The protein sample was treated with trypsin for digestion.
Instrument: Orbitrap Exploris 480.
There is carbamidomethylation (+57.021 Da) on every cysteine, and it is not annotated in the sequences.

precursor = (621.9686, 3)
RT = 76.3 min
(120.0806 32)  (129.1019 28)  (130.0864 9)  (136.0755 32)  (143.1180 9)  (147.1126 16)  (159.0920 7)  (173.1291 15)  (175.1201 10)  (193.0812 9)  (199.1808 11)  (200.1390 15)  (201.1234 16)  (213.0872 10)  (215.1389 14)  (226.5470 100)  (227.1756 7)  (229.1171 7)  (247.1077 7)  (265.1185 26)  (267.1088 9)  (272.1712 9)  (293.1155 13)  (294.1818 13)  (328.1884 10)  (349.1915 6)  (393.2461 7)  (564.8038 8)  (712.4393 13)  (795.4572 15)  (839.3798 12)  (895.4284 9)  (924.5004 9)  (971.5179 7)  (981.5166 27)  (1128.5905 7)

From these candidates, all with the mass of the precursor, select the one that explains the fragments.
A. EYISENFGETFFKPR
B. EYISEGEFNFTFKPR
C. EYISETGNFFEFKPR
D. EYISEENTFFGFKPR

Candidate A. Matched fragment ions of the b and y series: 8 for A, 4 for B, 3 for C and 3 for D.

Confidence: confident
Fragment matches: immonium F at 120.0806; immonium Y at 136.0755; y1 at 175.1201; a2 at 265.1185; y2 at 272.1712; b2 at 293.1155; y9^2 at 564.8038; y6 at 795.4572; y7 at 924.5004; y8 at 981.5166; y9 at 1128.5905